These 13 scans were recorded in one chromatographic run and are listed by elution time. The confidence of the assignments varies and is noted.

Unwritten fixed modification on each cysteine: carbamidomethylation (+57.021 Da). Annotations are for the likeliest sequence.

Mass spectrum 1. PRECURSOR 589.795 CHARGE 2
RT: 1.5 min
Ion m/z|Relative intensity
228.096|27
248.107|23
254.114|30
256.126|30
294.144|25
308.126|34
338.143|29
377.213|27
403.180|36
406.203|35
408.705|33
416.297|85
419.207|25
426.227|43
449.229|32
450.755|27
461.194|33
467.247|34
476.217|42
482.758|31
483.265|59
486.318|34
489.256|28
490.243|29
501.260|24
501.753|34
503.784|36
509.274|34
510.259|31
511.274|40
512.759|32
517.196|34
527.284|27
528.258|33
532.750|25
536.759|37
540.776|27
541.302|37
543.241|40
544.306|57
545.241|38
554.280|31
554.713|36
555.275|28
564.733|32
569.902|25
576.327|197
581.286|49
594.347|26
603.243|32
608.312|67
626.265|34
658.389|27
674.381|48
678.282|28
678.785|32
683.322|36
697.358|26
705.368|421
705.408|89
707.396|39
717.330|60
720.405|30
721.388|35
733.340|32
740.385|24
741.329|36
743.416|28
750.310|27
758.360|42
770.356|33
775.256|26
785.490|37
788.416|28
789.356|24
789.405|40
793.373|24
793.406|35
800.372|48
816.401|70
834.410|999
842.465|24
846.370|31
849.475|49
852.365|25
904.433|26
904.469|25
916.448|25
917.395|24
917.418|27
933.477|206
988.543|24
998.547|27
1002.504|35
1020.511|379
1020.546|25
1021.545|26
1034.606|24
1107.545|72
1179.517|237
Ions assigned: {"b3-H2O": 228.096, "int SSVE": 403.180, "y6-H2O^2": 408.705, "y3": 416.297, "y7^2": 467.247, "y8-H2O^2": 501.753, "y9^2": 554.280, "y4": 576.327, "prec-NH3^2": 581.286, "y5": 705.368, "y6-H2O": 816.401, "y6": 834.410, "y7-NH3": 916.448, "y7": 933.477, "y8-H2O": 1002.504, "y8": 1020.511, "y9": 1107.545}
ID: ASSVEECIRK
Estimated confidence: 0.99
Not ruled out: none found
Protein match: Transferrin (I6QMY2)

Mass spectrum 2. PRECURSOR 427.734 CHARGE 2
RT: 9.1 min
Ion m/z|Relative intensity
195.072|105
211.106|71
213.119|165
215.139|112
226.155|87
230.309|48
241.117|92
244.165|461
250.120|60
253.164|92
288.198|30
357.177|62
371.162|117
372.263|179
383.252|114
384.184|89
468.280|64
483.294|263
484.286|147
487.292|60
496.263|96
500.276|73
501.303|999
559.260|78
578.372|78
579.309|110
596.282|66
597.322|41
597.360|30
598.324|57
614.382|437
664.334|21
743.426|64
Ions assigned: {"y2-H2O": 226.155, "y2": 244.165, "y3": 372.263, "int IEKP": 468.280, "y4-H2O": 483.294, "y4-NH3": 484.286, "y4": 501.303, "y5-NH3": 597.360, "y5": 614.382, "y6": 743.426}
ID: [Gln->pyro-Glu]-QEIEKPK
Estimated confidence: 0.99
Not ruled out: none found

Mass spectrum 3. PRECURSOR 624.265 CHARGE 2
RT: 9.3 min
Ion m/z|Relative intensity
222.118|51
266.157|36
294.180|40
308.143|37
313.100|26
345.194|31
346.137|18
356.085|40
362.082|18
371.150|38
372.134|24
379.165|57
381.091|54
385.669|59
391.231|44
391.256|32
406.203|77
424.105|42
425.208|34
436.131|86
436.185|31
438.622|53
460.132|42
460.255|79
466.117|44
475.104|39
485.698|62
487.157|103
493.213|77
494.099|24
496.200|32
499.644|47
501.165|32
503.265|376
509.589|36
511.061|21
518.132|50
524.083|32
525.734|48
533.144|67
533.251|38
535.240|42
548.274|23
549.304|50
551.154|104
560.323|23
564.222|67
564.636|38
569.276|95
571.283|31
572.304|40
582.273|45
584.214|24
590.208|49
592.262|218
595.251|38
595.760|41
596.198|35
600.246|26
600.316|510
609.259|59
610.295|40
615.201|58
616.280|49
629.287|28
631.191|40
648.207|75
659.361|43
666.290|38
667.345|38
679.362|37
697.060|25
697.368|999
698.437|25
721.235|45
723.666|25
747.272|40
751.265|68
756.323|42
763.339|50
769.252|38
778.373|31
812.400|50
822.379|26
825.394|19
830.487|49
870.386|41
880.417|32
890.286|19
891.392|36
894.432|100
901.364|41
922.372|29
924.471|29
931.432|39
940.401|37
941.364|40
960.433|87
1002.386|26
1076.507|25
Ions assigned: {"int PPV": 294.180, "b3-CH4SO": 372.134, "int PPPV": 391.231, "b3": 436.131, "b4-CH4SO": 487.157, "y4": 503.265, "b4-H2O": 533.144, "y9-H2O^2": 535.240, "b4": 551.154, "b5-CH4SO": 584.214, "prec-CH4SO^2": 592.262, "y5": 600.316, "b5-NH3": 631.191, "b5": 648.207, "y6": 697.368, "y7": 812.400}
ID: CQM[Oxidation]DPPPVCK
Estimated confidence: 0.90
Not ruled out: none found

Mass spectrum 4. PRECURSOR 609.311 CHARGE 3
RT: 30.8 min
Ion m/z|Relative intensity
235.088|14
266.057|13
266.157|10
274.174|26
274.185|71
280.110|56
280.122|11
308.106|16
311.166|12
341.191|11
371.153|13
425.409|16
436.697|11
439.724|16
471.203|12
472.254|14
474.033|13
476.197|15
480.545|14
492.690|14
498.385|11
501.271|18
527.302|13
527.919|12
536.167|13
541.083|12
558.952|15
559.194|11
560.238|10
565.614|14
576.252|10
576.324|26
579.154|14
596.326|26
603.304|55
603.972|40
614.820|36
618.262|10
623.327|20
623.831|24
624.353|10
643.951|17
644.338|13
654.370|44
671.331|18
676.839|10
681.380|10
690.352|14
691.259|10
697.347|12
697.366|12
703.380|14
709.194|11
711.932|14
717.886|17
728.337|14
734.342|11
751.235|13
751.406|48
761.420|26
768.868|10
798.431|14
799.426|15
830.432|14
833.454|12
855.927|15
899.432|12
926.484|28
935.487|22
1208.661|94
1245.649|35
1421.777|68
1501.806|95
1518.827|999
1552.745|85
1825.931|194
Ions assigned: {"y2": 274.185, "a2": 280.110, "b2": 308.106, "y8^2": 472.254, "y9-H2O^2": 527.302, "int PNVHK": 576.324, "y10-NH3^2": 596.326, "prec-H2O^3": 603.304, "b5": 618.262, "y11^2": 654.370, "y6": 690.352, "y13-NH3^2": 751.406, "y14^2": 833.454, "y8-NH3": 926.484, "y10": 1208.661, "y12": 1421.777, "y13-NH3": 1501.806, "y13": 1518.827, "b13": 1552.745, "prec": 1825.931}
ID: CFPNVHKPRPFGDVR
Estimated confidence: 0.99
Not ruled out: none found

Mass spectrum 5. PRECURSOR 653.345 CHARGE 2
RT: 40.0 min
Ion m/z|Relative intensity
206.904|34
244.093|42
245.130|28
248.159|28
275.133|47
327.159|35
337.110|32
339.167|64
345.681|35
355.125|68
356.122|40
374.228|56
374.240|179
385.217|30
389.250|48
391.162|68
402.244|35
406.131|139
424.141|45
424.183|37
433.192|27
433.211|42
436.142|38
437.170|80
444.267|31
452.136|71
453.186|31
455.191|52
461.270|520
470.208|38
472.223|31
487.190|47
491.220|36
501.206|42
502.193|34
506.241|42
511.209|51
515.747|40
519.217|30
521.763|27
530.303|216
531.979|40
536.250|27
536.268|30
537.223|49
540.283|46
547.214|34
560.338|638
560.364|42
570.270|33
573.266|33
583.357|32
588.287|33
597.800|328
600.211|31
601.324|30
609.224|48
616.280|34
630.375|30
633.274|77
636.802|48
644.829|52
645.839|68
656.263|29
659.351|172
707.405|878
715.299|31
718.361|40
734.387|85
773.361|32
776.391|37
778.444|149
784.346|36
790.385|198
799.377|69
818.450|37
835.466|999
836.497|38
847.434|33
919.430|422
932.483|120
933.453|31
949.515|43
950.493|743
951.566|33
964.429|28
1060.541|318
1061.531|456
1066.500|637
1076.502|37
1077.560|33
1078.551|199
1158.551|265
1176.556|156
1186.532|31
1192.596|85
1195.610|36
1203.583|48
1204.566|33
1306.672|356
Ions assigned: {"int QD": 244.093, "b3-NH3": 339.167, "y4": 374.240, "int DGAF": 391.162, "y5": 461.270, "b5-NH3": 511.209, "y6": 560.338, "y12-NH3^2": 588.287, "prec-NH3^2": 644.829, "y7": 707.405, "y8": 778.444, "y9": 835.466, "y10-H2O": 932.483, "y10": 950.493, "y11-H2O": 1060.541, "y11-NH3": 1061.531, "y11": 1078.551, "y12": 1192.596}
ID: LNQDGAFVSGGLK
Estimated confidence: 0.99
Not ruled out: none found
Protein match: Tumor necrosis factor (LOC109112702, A0A8C2C9E0)

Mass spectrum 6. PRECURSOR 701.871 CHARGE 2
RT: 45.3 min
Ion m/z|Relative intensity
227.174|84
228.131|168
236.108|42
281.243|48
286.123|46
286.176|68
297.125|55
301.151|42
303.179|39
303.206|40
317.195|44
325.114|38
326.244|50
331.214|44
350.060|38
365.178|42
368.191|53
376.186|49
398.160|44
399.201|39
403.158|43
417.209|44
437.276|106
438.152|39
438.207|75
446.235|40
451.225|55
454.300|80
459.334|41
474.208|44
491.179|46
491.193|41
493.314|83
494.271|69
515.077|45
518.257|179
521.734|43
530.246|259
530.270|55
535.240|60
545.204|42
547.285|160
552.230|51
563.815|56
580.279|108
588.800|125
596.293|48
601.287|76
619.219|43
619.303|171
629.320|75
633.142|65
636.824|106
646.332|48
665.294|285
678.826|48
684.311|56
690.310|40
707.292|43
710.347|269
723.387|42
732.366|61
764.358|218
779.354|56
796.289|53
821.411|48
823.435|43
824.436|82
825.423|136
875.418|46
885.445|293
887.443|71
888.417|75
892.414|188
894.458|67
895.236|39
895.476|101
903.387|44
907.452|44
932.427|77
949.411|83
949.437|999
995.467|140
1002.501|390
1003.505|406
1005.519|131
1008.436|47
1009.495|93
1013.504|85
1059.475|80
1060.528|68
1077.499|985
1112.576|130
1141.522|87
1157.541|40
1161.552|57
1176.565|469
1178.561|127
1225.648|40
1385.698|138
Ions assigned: {"b2": 227.174, "int VQ": 228.131, "b3": 326.244, "b4-NH3": 437.276, "y7-NH3^2": 438.207, "b4": 454.300, "int M[Oxidation]DLD": 491.179, "b5-H2O": 493.314, "y4": 518.257, "y9-H2O^2": 530.246, "y10-NH3^2": 580.279, "y11-NH3^2": 636.824, "y5": 665.294, "y6": 764.358, "y8-CH4SO": 885.445, "y7": 892.414, "y8-NH3": 932.427, "y8": 949.437, "y9-CH4SO": 1013.504, "y9-H2O": 1059.475, "y9": 1077.499, "y10": 1176.565, "y11-CH4SO": 1225.648}
ID: ILVQGQVM[Oxidation]DLDR
Estimated confidence: 0.99
Not ruled out: none found
Another precursor seems to contribute: ASAYDAIYTDGVR (2+), giving y4 446.235, y5 547.285, y6 710.347, y9 1009.495

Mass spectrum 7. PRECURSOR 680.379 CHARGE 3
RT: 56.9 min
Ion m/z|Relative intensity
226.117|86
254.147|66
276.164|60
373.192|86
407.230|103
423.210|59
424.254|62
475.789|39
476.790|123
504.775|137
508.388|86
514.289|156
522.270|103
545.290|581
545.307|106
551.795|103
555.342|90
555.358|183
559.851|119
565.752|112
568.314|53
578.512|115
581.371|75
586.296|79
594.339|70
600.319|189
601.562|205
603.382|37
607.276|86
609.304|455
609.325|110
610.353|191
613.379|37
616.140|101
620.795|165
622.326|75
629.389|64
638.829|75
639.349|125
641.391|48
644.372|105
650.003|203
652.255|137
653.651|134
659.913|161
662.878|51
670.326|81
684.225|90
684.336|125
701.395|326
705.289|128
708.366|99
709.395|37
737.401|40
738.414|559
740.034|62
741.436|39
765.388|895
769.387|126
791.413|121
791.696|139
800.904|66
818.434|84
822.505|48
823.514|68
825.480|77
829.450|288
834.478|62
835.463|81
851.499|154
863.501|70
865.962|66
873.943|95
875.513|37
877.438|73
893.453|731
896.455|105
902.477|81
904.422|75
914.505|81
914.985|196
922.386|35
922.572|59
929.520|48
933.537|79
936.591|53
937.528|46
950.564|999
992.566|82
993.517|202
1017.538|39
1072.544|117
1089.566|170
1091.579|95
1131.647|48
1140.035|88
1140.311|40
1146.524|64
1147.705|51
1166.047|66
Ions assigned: {"y2": 276.164, "y3": 423.210, "b9^2": 475.789, "y4": 522.270, "y10^2": 545.290, "y5-CH4SO": 545.307, "b5": 555.342, "y11-H2O^2": 600.319, "y5": 609.304, "y11^2": 609.325, "y6-CH4SO": 644.372, "y7-CH4SO": 701.395, "y6": 708.366, "y7": 765.388, "y15-H2O^2": 791.413, "b8": 822.505, "y8-CH4SO": 829.450, "y8": 893.453, "a9": 922.572, "b9-NH3": 933.537, "b9": 950.564, "y10-NH3": 1072.544, "y10": 1089.566}
ID: VLVKDPLGQPVQGVSVM[Oxidation]TR
Estimated confidence: 0.99
Not ruled out: none found

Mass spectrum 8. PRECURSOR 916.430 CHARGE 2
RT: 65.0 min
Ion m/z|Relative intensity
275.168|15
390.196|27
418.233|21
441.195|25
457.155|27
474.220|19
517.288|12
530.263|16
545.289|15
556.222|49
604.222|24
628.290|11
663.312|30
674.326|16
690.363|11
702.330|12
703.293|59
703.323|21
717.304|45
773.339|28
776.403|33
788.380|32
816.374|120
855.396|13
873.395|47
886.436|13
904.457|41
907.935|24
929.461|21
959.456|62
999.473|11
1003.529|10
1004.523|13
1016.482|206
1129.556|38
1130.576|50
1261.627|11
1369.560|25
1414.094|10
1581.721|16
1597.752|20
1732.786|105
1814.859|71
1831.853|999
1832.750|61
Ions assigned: {"y2": 275.168, "y3": 390.196, "b4": 441.195, "int PDED": 457.155, "b5": 556.222, "int PDEDF": 604.222, "y5": 663.312, "b6": 703.293, "int PDEDFL": 717.304, "a7": 788.380, "b7": 816.374, "b8-H2O": 855.396, "b8": 873.395, "y8": 959.456, "y9": 1016.482, "y10": 1129.556, "y15": 1732.786, "prec": 1831.853}
ID: VPDEDFLGPAQCLDQK
Estimated confidence: 0.99
Not ruled out: none found

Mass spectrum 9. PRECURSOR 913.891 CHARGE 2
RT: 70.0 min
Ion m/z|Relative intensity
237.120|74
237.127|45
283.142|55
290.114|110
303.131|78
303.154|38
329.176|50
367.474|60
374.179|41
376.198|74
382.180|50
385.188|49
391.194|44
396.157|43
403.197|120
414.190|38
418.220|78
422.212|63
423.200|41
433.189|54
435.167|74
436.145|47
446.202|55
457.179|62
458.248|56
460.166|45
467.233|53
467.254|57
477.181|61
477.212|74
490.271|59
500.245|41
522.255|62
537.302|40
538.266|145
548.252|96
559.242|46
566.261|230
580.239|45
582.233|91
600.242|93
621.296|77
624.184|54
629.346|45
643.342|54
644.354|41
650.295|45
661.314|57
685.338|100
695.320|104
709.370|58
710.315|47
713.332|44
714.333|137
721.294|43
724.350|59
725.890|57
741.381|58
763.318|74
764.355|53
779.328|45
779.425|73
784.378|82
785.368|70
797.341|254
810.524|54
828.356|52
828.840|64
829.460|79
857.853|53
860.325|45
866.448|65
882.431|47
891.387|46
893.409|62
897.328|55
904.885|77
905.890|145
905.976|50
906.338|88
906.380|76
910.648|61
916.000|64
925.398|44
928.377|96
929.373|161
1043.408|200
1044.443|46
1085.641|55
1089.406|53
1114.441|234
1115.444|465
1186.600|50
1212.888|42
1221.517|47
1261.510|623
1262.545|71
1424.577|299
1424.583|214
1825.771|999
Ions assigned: {"int GMT": 290.114, "b4-H2O": 385.188, "int MTY": 396.157, "b4": 403.197, "int SNEE": 460.166, "y3": 467.233, "a5": 538.266, "b5-H2O": 548.252, "b5": 566.261, "a6": 685.338, "b6-H2O": 695.320, "y5": 710.315, "b6": 713.332, "y12^2": 763.318, "y6-H2O": 779.328, "b7": 784.378, "y6": 797.341, "y13^2": 828.840, "prec-H2O^2": 904.885, "y7": 928.377, "y8": 1043.408, "y9": 1114.441, "y10": 1261.510, "y11": 1424.577}
ID: LGMTYFADMSNEEYR
Estimated confidence: 0.99
Not ruled out: none found

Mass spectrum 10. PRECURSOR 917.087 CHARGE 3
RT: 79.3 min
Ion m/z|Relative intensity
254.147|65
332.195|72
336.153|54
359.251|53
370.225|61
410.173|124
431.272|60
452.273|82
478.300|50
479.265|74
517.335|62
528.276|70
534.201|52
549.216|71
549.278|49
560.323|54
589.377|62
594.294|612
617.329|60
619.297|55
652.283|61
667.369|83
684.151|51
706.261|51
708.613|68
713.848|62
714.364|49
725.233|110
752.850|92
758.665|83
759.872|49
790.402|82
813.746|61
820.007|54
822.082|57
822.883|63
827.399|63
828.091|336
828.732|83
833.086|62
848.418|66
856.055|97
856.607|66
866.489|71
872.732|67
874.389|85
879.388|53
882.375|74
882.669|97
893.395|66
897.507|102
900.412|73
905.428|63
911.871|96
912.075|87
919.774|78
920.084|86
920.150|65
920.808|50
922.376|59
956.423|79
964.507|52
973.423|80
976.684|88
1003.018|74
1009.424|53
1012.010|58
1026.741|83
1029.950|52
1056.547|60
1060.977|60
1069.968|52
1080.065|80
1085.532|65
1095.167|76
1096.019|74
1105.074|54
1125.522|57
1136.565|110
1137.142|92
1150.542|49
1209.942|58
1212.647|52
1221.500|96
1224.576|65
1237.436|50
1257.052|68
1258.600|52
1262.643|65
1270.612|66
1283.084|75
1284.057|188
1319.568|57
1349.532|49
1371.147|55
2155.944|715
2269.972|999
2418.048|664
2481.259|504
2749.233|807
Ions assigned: {"b3": 332.195, "int FFD": 410.173, "b4": 479.265, "b5": 594.294, "y6-NH3": 790.402, "y23^3": 879.388, "y18^2": 1029.950, "y19-NH3^2": 1069.968, "y22^2": 1283.084, "y19": 2155.944, "y21": 2418.048, "prec": 2749.233}
ID: IAFFDPSSFGNGEQECGVRPMFEK
Estimated confidence: 0.60
Not ruled out: none found

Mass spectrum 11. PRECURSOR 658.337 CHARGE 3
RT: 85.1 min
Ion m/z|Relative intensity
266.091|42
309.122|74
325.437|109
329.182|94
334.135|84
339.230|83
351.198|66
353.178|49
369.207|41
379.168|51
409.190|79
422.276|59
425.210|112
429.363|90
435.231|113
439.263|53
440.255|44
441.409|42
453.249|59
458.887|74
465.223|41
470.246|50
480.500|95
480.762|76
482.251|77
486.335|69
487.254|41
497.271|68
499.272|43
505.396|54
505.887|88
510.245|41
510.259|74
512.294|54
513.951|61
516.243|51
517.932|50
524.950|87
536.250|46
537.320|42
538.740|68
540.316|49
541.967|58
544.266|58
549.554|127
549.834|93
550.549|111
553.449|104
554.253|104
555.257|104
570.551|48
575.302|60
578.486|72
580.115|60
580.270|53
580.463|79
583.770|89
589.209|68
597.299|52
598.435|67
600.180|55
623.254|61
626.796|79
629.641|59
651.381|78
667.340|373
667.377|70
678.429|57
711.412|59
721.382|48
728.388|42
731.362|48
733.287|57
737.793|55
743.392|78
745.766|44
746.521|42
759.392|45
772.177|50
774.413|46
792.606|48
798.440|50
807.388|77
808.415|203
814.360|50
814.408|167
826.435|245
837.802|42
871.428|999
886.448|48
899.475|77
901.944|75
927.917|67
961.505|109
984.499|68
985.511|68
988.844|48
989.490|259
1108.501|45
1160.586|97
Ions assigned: {"y3": 425.210, "y4-H2O": 536.250, "y4": 554.253, "y5": 667.340, "b7-H2O": 721.382, "b8-H2O": 808.415, "y6": 814.408, "b8": 826.435, "y7": 871.428, "y8": 984.499, "y8 13C": 985.511, "b9": 989.490}
ID: DKGPIVESYIGFIESYR
Estimated confidence: 0.90
Not ruled out: none found

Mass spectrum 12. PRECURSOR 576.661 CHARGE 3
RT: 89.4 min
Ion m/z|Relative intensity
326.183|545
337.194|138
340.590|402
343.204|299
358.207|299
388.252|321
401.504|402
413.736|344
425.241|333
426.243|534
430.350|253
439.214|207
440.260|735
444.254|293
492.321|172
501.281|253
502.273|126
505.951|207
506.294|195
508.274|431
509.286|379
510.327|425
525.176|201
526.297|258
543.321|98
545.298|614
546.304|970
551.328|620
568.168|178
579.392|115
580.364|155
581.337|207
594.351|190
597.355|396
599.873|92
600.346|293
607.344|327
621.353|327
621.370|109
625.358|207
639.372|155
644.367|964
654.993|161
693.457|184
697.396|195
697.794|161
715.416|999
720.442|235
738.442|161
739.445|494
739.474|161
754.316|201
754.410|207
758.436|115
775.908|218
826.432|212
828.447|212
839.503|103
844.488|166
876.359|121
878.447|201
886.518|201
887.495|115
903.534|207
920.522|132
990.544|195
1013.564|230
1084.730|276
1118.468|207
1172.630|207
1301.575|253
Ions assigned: {"y3-NH3": 326.183, "y3": 343.204, "y7^2": 358.207, "b4": 425.241, "y4-H2O": 426.243, "y4": 444.254, "y5": 545.298, "a6": 597.355, "b6-H2O": 607.344, "b6": 625.358, "int PLDLSL": 639.372, "y6": 644.367, "y7-H2O": 697.396, "y7": 715.416, "b7-H2O": 720.442, "b7": 738.442, "y8-NH3": 826.432, "y9": 990.544, "b9": 1013.564, "y11-H2O": 1172.630}
ID: VPLDLSLFQAVTTPAR
Estimated confidence: 0.99
Not ruled out: none found

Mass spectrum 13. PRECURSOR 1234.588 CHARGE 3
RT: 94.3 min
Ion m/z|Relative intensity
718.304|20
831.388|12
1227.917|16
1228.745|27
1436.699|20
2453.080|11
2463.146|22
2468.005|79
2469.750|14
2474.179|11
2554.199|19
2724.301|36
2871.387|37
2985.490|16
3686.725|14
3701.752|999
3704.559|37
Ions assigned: {"b6": 718.304, "b7": 831.388, "b21": 2474.179, "y21": 2554.199, "y23": 2724.301, "y24": 2871.387, "prec": 3701.752}
ID: TDLCEVIFGITLEETECHIVNPKPLDQCNTR
Estimated confidence: 0.60
Not ruled out: none found

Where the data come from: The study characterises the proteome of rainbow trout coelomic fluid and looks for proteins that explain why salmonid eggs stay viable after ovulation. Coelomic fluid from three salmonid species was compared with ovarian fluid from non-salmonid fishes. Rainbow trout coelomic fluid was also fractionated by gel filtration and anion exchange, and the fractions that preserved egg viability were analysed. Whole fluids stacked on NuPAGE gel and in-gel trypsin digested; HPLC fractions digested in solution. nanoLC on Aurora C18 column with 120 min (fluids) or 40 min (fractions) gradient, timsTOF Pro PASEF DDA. The sample was digested using trypsin. The instrument was timsTOF Pro.